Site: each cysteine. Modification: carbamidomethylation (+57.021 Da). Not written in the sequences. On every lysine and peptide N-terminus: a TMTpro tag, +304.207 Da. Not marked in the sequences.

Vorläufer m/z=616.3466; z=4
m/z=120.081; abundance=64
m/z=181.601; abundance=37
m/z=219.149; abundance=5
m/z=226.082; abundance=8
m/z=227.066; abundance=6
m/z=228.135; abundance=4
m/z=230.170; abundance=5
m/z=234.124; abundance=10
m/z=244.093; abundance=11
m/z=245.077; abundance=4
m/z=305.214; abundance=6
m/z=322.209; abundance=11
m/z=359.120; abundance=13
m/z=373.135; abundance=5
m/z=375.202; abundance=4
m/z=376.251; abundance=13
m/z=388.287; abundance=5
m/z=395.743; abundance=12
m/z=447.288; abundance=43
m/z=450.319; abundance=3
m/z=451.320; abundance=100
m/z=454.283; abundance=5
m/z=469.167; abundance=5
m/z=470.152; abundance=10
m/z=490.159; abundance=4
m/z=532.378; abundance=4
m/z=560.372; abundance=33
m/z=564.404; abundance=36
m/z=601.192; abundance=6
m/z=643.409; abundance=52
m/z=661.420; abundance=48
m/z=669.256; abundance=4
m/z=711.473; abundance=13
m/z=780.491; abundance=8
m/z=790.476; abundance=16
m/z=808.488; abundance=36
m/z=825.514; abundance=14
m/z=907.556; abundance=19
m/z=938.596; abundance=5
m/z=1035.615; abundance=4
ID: AALTFVQDENMINFIK
Match probability: 0.99
Modifications: only the fixed ones; Chemical formula: C100[13C]14H182N22[15N]4O31S; Bond coverage: 12 of 15; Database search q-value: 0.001; Source protein: Tetratricopeptide repeat protein 39B (Ttc39b, Q8BYY4); Protein positions: 182-197; Organism: Mus musculus; Observed mass: 2461.357 Da
Ion assignments: 451.320 -> y1; 564.404 -> y2; 711.473 -> y3; 825.514 -> y4; 938.596 -> y5; 376.251 -> b1; 447.288 -> b2; 560.372 -> b3; 661.420 -> b4; 808.488 -> b5; 907.556 -> b6; 1035.615 -> b7; 643.409 -> b4-H2O; 790.476 -> b5-H2O; 532.378 -> a3; 780.491 -> a5; 227.066 -> internal DE-H2O; 228.135 -> internal VQ; 244.093 -> internal QD; 245.077 -> internal DE; 359.120 -> internal DEN; 373.135 -> internal QDE; 375.202 -> internal FVQ; 490.159 -> internal DENM; 120.081 -> imm F; 305.214 -> intact tag

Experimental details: The material is from Mus musculus. Conditions of this sample: multiplex: pooled TMTpro-16plex channels of mixed experimental conditions. Protease for the digest: trypsin. Run on Orbitrap Eclipse, fragmented with HCD.